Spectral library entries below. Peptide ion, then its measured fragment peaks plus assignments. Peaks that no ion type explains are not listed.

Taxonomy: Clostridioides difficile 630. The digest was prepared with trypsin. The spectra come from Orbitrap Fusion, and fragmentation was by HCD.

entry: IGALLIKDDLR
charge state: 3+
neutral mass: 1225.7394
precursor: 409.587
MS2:
288.203   1.00 y2
242.150   0.56 b3
759.436   0.52 y6
646.352   0.42 y5
872.516   0.27 y7
403.229   0.17 y3
175.119   0.17 y1
518.259   0.16 y4
199.181   0.15 LL-CO internal
355.235   0.10 b4
227.175   0.08 LL internal
327.238   0.08 a4
171.113   0.07 b2
185.128   0.06 AL internal
359.156   0.05 KDD internal
271.177   0.05 y2-NH3
323.679   0.04 y5^2
985.599   0.04 y8
157.133   0.04 AL-CO internal
472.243   0.03 IKDD internal
742.408   0.03 y6-NH3
380.221   0.03 y6^2
298.214   0.03 ALL internal
629.328   0.03 y5-NH3
557.334   0.03 y10^2
214.155   0.02 a3
493.305   0.02 y8^2
436.763   0.02 y7^2
Confidence: very strong

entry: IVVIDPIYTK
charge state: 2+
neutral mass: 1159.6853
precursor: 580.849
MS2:
185.165   1.00 a2
621.361   0.86 y5
213.160   0.60 b2
948.544   0.30 y8
411.221   0.24 y3
736.399   0.22 y6
849.476   0.15 y7
211.144   0.13 PI internal
147.113   0.12 y1
183.149   0.12 PI-CO internal
326.171   0.11 IDP internal
374.208   0.11 PIY internal
312.228   0.09 b3
328.184   0.07 VID internal
248.160   0.07 y2
Confidence: very strong

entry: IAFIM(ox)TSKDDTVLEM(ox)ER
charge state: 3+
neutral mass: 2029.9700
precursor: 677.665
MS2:
693.324   1.00 y5
629.324   0.93 y5-CH4SO
157.133   0.85 a2
185.129   0.77 b2
233.165   0.61 FI-CO internal
580.241   0.59 y4
893.437   0.44 y7
332.199   0.43 b3
1059.495   0.36 y9-CH4SO
1123.492   0.33 y9
728.394   0.31 y6-CH4SO
793.862   0.29 y13^2
792.403   0.28 y6
261.161   0.25 FI internal
219.114   0.23 AF internal
175.120   0.22 y1
944.476   0.22 y8-CH4SO
1008.468   0.21 y8
387.200   0.21 y3-CH4SO
451.200   0.20 y3
1338.624   0.17 y11
1439.696   0.17 y12
408.198   0.16 FIM(ox) internal
191.118   0.15 AF-CO internal
304.164   0.15 y2
Confidence: very strong